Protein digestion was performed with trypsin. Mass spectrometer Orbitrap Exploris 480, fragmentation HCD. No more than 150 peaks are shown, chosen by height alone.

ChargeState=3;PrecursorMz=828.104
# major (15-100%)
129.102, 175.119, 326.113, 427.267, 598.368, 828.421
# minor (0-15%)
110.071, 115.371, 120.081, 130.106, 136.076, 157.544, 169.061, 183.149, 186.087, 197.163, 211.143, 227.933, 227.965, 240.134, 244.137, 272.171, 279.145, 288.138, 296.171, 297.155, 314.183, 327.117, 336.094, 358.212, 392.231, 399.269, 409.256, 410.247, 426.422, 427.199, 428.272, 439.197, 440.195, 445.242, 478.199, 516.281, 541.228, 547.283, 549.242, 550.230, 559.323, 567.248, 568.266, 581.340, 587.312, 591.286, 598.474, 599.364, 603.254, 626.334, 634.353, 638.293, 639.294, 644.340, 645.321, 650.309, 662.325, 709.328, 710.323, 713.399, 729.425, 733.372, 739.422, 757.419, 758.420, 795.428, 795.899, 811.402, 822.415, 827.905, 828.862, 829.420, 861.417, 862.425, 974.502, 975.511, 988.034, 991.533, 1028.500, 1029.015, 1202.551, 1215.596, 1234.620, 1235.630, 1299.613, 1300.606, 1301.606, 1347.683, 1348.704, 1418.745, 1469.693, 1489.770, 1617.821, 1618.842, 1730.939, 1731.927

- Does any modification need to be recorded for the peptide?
  Modified: yes (trioxidation on C22).

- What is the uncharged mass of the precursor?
  The m/z less the proton mass (1.00728), all multiplied by 3, is 2481.290 Da.

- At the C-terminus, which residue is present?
  R, that is, arginine.

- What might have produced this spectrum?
  GQKIPIFSAAGLPHNEIAAQIC[Trioxidation]R 90%

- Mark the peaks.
  - 427.267: b4
- 175.119: y1
- 326.113: y2
- 439.197: y3
- 709.328: y6
- 409.256: b4-18
- 1299.613: y11
- 638.293: y5
- 314.183: b3
- 550.230: y4-17
- 186.087: b2
- 428.272: b4 isotope
- 757.419: b15-18^2+
- 1300.606: y11 isotope
- 549.242: y4-18
- 110.071: imm H
- 120.081: imm F
- 639.294: y5 isotope
- 591.286: int PHNEI
- 399.269: a4
- 358.212: int PIF
- 662.325: int PHNEIA
- 822.415: y7
- 327.117: y2 isotope
- 297.155: b3-17
- 169.061: b2-17
- 1301.606: y11 2nd isotope
- 445.242: int PIFS
- 650.309: y11^2+
- 296.171: b3-18
- 1202.551: y10
- 516.281: int PIFSA

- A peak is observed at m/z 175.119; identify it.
  The m/z 175.119 peak is y1, meaning the last residue (R), charge 1+.

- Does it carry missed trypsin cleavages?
  1, located after K3.